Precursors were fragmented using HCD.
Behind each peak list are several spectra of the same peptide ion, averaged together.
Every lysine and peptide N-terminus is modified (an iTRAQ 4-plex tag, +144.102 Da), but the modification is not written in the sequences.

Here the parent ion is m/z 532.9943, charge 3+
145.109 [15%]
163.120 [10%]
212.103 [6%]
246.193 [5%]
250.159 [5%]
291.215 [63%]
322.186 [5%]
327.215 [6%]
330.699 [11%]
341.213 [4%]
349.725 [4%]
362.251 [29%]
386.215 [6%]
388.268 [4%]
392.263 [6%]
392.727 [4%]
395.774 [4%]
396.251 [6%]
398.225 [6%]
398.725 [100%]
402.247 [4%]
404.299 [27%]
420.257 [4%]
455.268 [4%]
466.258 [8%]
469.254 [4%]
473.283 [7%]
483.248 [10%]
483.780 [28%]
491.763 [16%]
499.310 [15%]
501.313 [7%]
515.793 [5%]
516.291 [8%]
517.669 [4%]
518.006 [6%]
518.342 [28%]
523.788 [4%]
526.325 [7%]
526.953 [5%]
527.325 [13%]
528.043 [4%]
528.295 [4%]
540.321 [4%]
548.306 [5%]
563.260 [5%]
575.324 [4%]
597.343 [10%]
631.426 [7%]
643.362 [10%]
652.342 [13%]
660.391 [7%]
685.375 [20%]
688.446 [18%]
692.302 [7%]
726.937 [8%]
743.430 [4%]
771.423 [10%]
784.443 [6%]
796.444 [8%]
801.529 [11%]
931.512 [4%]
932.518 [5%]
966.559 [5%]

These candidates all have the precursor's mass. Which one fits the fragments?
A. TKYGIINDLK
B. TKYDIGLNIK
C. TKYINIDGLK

B fits best. Looking at matched b and y ions, we get 6 for A, 12 for B and 7 for C.

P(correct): 0.99
What each peak is:
ion	m/z
intact tag	145.11
y1	291.22
b3++	341.21
b4++	398.73
y2	404.30
b5++	455.27
b6++	483.78
b7++	540.32
b8++	597.34
y4	631.43
y5	688.45
b4	796.44
y6	801.53